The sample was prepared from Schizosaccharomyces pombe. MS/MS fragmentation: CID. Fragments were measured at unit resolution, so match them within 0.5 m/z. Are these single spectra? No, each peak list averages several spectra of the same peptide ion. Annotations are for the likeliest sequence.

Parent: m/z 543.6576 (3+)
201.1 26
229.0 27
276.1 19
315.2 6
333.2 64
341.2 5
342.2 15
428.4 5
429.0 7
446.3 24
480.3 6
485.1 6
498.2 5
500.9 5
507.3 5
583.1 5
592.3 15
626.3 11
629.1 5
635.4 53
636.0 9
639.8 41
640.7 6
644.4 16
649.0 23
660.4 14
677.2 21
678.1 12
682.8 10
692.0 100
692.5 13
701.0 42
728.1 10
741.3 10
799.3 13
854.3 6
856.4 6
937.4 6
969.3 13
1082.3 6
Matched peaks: 201.1: a(2), 229.0: b(2), 276.1: y(2), 333.2: y(3), 342.2: b(3), 446.3: y(4), 485.1: b(10)++, 498.2: b(5)-H2O, 500.9: y(10)++, 629.1: b(6), 635.4: y(13)-H2O++, 639.8: b(13)-H2O++, 644.4: y(13)++, 649.0: b(13)++, 660.4: y(6), 677.2: b(14)++, 692.0: y(14)-H2O++, 701.0: y(14)++, 728.1: b(15)++ or b(7), 799.3: b(8), 856.4: b(9), 969.3: b(10)
First choice: DLISSLVAGLLTIGTR
Assignment confidence: almost certain
Modifications: none
Elemental formula: C72H129N19O23
Matched intensity: 79%
Bond coverage: 9 of 15
Taxon: Schizosaccharomyces pombe
Residues whose order the peaks leave open: D1-L2, S4-L6, V7-A8, L11-T12, T15-R16